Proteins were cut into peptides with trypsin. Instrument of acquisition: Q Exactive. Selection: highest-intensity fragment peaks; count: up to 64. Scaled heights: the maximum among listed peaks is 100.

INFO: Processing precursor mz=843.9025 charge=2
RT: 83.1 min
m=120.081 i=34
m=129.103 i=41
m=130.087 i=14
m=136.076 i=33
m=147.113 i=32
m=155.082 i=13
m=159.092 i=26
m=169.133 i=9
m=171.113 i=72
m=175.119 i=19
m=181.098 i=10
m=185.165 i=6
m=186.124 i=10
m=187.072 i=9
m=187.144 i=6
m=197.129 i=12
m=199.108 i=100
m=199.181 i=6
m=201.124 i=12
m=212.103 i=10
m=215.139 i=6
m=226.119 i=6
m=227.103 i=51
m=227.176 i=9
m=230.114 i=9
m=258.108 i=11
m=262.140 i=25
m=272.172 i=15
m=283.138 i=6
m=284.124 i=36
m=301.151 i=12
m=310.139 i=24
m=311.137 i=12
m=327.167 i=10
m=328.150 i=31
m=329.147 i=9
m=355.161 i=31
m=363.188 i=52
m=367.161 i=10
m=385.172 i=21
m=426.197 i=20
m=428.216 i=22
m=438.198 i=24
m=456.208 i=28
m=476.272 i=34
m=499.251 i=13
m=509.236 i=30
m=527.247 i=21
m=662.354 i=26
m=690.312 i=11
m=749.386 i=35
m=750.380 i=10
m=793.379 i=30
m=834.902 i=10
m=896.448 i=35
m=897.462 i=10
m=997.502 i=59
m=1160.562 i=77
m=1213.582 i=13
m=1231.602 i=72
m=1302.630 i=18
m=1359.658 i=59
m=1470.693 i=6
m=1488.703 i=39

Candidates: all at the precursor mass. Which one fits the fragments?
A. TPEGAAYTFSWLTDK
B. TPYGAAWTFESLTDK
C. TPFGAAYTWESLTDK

Candidate A. Matches (b and y ions) = 21 for A, 7 for B and 8 for C.

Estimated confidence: confident
Interpreted peaks: immonium F at 120.081 | y1-18 at 129.103 | y1-17 at 130.087 | immonium Y at 136.076 | y1 at 147.113 | immonium W at 159.092 | a2 at 171.113 | b2-18 at 181.098 | internal-EG at 187.072 | internal-LT-28 at 187.144 | internal-LT-18 at 197.129 | b2 at 199.108 | internal-LT at 215.139 | internal-PE at 227.103 | internal-EGA at 258.108 | y2 at 262.140 | internal-PEG at 284.124 | b3-18 at 310.139 | b3 at 328.150 | internal-EGAA at 329.147 | internal-PEGA at 355.161 | y3 at 363.188 | b4-18 at 367.161 | b4 at 385.172 | internal-PEGAA at 426.197 | a5 at 428.216 | b5-18 at 438.198 | b5 at 456.208 | y4 at 476.272 | y8^2+ at 499.251 | b6-18 at 509.236 | b6 at 527.247 | y5 at 662.354 | b7 at 690.312 | y6 at 749.386 | y14^2+ at 793.379 | prec-18^2+ at 834.902 | y7 at 896.448 | y8 at 997.502 | y9 at 1160.562 | y10-18 at 1213.582 | y10 at 1231.602 | y11 at 1302.630 | y12 at 1359.658 | y13-18 at 1470.693 | y13 at 1488.703